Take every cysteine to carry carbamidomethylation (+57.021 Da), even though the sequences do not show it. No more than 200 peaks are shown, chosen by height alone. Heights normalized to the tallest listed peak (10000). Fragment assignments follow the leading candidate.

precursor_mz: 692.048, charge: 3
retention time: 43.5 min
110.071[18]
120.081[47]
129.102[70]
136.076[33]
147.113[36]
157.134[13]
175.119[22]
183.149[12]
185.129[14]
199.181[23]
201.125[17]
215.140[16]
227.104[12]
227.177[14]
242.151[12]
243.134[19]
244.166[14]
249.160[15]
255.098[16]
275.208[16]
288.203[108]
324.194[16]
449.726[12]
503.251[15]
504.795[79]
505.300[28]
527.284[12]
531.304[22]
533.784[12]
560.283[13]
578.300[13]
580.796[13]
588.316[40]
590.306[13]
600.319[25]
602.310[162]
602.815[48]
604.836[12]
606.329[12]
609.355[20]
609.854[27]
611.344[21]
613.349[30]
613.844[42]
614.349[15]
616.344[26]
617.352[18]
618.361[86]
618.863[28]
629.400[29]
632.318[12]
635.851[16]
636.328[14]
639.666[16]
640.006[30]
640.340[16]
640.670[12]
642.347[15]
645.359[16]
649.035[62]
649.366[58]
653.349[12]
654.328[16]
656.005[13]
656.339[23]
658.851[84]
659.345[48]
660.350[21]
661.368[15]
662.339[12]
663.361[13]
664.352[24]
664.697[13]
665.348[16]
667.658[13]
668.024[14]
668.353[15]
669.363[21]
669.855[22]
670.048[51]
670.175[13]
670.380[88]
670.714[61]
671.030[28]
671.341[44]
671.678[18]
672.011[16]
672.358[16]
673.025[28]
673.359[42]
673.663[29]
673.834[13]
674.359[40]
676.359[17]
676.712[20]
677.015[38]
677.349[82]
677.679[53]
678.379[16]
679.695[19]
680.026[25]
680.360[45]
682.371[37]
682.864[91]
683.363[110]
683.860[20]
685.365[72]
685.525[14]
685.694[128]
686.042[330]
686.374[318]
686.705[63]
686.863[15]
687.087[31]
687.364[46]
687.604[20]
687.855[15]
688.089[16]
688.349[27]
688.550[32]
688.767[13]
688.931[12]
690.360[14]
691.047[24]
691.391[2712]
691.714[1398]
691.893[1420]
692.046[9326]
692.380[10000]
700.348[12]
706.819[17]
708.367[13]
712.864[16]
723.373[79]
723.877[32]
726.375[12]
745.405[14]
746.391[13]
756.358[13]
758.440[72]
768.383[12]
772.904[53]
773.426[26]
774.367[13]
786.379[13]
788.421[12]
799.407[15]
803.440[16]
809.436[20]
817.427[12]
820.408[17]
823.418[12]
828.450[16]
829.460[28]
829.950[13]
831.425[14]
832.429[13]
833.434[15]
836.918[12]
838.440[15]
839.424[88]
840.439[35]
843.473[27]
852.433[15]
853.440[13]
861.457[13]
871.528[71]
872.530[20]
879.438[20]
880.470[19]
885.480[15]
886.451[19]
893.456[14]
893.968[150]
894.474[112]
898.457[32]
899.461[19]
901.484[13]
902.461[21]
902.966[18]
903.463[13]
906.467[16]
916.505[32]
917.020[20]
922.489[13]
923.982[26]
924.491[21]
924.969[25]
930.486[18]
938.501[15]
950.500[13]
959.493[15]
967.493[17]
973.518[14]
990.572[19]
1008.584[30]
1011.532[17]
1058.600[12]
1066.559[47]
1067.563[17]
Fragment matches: y1 = 175.119, y2 = 288.203, y5 = 629.400, y6 = 758.440, y7 = 871.528, y8 = 1008.584, y8^2 = 504.795, y10^2 = 618.361, y15^2 = 916.505, y15^3 = 611.344, y16^3 = 649.035, b2 = 243.134, b7 = 839.424, b8 = 967.493, b9 = 1066.559, b9^2 = 533.784, b10^2 = 602.310, b11^2 = 658.851, b12^2 = 723.373, b13^2 = 772.904, b15^2 = 893.968, y8-H2O = 990.572, y10-H2O^2 = 609.355, a2 = 215.140, precursor-H2O^3 = 686.042, precursor^3 = 692.046, immonium H = 110.071, y8^2 iso1 = 505.300, b10^2 iso1 = 602.815, y10-H2O^2 iso1 = 609.854, y10^2 iso1 = 618.863, y16^3 iso1 = 649.366, precursor-H2O^3 iso1 = 686.374, precursor-H2O^3 iso2 = 686.705, precursor^3 iso1 = 692.380, b12^2 iso1 = 723.877, y7 iso1 = 872.530, b15^2 iso1 = 894.474, b9 iso1 = 1067.563
Hits: {"ELPREVDQVHLEVLELR": 0.99}
Modifications: none; Formula: C91H152N26O29; Calculated mass: 2073.1219 Da; Explained intensity: 70%; Bond coverage: 11 of 16; Neutral mass: 2073.122 Da

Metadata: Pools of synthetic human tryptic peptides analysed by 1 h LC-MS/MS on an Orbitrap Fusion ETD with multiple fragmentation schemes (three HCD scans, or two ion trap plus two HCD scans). Experimental condition: run type: standard. MS/MS fragmentation: HCD. Origin: chemical peptide synthesis.